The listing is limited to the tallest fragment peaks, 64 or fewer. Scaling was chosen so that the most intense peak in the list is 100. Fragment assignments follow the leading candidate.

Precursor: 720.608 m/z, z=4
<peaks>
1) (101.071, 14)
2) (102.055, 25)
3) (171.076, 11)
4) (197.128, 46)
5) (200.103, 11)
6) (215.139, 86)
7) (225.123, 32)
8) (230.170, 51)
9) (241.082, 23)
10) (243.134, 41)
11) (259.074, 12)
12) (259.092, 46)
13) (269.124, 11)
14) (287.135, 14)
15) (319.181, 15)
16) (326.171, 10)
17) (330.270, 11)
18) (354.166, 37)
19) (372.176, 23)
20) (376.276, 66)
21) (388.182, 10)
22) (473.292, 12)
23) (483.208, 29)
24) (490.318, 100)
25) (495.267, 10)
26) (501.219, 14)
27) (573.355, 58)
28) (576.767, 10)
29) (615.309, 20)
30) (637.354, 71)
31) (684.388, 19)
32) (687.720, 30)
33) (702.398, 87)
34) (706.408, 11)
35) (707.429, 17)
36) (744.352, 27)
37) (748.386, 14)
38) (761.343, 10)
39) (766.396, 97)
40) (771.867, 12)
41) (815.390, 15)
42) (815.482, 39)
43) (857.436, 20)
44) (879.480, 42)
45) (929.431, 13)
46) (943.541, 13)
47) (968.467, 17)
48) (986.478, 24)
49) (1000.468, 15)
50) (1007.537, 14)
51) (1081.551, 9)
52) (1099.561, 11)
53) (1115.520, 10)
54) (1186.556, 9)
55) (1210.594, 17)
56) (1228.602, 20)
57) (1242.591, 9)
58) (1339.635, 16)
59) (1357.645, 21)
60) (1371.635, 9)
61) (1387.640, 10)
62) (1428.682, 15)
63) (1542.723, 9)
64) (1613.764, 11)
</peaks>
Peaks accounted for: y1 at 376.28, y2 at 490.32, y3 at 637.35, y3^2 at 319.18, y4 at 766.40, y5 at 879.48, y6 at 1007.54, b2 at 243.13, b3 at 372.18, b4 at 501.22, b8 at 986.48, b9 at 1099.56, b10 at 1228.60, b11 at 1357.65, b12 at 1428.68, b14 at 1542.72, b14^2 at 771.87, b15 at 1613.76, y2-17 at 473.29, y3-64 at 573.36, y4-64 at 702.40, y4-18 at 748.39, y5-64 at 815.48, y6-64 at 943.54, y6-18^2 at 495.27, b2-18 at 225.12, b3-18 at 354.17, b4-18 at 483.21, b8-18 at 968.47, b9-18 at 1081.55, b10-18 at 1210.59, b11-18 at 1339.64, b22-18^2 at 1186.56, a1 at 102.06, a2 at 215.14, int. AQ at 200.10, int. EE-18 at 241.08, int. EE at 259.09, int. SAQ-18 at 269.12, int. SAQ at 287.14, int. TSAQ at 388.18, imm(Q) at 101.07, whole tag at 230.17
Sequences that fit:
1. ELEEISERLEEAGGATSAQIEM[Oxidation]NK[TMT6plex] (confident)
Theoretical neutral mass: 2878.4069 Da | Explained intensity: 79% | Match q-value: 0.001

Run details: Sample origin: Mus musculus. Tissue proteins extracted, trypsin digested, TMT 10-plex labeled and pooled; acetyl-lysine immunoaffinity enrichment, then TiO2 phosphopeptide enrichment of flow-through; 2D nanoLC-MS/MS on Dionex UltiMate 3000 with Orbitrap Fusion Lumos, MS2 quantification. Recorded for this sample: strain: C57BL/6J; material: quadriceps muscle; extract: TiO2 phosphopeptide enrichment (acetyl-lysine flow-through); sex: female; mixed groups: young, aged, aged + Corylin, pooled reference. The proteins had been digested by trypsin. The measurements were made on Orbitrap Fusion Lumos.